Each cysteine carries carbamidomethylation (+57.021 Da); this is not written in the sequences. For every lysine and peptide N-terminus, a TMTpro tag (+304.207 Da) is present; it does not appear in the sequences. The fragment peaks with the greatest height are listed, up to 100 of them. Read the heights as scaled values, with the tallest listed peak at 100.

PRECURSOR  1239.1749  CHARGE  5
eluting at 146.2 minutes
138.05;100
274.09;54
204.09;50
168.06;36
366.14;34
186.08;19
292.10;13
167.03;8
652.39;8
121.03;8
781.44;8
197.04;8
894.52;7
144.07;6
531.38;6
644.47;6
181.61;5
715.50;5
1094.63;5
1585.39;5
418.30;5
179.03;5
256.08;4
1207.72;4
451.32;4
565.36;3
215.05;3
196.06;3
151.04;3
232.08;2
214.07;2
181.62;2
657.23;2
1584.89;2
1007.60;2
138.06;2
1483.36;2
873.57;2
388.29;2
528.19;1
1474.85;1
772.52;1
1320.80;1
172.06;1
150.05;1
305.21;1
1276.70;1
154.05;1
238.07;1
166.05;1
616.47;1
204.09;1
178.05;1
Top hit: LLIAGTN(HexNAc6Hex7NeuAc3)SSDLQQILSLLESNK
Conf.: highly likely, 90%
Error: +1.1 ppm
Matched intensity: 85%
Protein match: Amino acid transporter heavy chain SLC3A2 (SLC3A2, P08195)
Species: Homo sapiens
Observed mass: 6190.838 Da
Annotation: HexNAc fragment oxonium 138.05 | NeuAc-H2O oxonium 274.09 | HexNAc oxonium 204.09 | HexNAc-2H2O oxonium 168.06 | HexHexNAc oxonium 366.14 | HexNAc-H2O oxonium 186.08 | NeuAc oxonium 292.10 | y3 652.39 | y4 781.44 | y5 894.52 | HexNAc fragment oxonium 144.07 | b2 531.38 | b3 644.47 | b4 715.50 | y7 1094.63 | Y1^2+ iso1 1585.39 | b1 418.30 | y8 1207.72 | y1 451.32 | y2 565.36 | HexHexNAcNeuAc oxonium 657.23 | Y1^2+ 1584.89 | y6 1007.60 | Y0^2+ 1483.36 | b6 873.57 | Hex2HexNAc oxonium 528.19 | b5 772.52 | y9 1320.80 | tag ion 305.21 | b10 1276.70 | a3 616.47

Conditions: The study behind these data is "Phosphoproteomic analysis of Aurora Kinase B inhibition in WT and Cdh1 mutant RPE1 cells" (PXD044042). Organism of origin: Homo sapiens. Sample details: strain: RPE1; material: cells; tmt mix: wild type and Cdh1 mutant, barasertib and untreated. Digestion of the proteins employed trypsin. Precursors were fragmented using HCD; instrument: Orbitrap Eclipse.